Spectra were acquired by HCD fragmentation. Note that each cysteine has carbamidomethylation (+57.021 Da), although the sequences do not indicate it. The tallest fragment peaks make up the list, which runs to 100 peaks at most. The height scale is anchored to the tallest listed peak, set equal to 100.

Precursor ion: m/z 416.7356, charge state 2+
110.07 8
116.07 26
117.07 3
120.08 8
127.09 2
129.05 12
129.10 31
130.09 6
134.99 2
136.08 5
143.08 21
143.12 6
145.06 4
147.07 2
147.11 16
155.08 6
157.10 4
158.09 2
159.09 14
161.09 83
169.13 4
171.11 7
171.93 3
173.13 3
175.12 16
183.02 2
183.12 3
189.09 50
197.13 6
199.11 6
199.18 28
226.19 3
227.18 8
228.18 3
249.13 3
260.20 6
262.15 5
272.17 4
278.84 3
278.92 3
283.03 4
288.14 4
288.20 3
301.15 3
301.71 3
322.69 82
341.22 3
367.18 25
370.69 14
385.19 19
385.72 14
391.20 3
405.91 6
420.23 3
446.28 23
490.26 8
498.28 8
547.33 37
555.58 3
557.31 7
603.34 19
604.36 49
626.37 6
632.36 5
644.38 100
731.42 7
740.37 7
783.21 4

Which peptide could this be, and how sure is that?
TSPTWLK (0.99)

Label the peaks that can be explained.
y(5)	644.38
a(2)	161.09
y(5)++	322.69
b(2)	189.09
y(4)	547.33
y(1)-H2O	129.10
int PTW-H2O	367.18
y(3)	446.28
int PTW	385.19
y(1)	147.11
imm. W	159.09
int PTWL	498.28
y(6)	731.42
int PT-CO	171.11
y(5)-H2O	626.37
y(1)-NH3	130.09
y(2)	260.20
int PT	199.11
int TW	288.14

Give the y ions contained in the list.
y1, y2, y3, y4, y5 and y6.

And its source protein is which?
Lysosomal acid glucosylceramidase (GBA1, P04062), residues 219 to 225.

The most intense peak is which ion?
m/z 644.38, ion y(5), the last 5 residues (PTWLK), charge 1+.